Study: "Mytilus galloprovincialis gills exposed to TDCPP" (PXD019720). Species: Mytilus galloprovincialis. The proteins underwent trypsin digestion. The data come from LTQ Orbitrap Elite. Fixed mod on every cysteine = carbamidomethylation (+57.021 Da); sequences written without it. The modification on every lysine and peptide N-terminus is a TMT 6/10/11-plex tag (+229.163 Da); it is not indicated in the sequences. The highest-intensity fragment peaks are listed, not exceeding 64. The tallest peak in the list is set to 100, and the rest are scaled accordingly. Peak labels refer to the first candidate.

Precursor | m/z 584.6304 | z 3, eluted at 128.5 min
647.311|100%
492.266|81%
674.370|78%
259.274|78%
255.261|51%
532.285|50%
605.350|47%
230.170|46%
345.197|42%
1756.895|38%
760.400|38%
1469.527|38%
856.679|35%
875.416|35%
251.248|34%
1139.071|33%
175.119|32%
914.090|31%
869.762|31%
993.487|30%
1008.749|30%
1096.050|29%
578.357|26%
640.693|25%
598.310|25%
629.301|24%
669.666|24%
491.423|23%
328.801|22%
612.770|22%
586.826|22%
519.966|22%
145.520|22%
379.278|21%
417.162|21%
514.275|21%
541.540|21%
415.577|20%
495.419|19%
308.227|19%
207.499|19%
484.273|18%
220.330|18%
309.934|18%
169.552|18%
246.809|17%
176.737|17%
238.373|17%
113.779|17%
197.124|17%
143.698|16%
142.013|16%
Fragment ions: {"175.119": "y1 +R", "532.285": "y5", "647.311": "y6 +D", "760.400": "y7 +I", "875.416": "y8 +D", "345.197": "b1 +D", "492.266": "b2 +F", "605.350": "b3 +L", "514.275": "y5-H2O", "629.301": "y6-H2O", "674.370": "b4-H2O", "230.170": "whole tag"}
Proposed sequence: DFLSNADIDSGNVR, very strong
Mods: only the fixed ones | Precursor mass error: +0.3 ppm | Intensity explained: 37% | Source protein: Collagen, type VI, alpha (MGAL_10B022863, A0A8B6H779) | Position in protein: 4232-4245 | Species: Mytilus galloprovincialis | Precursor neutral mass: 1750.869 Da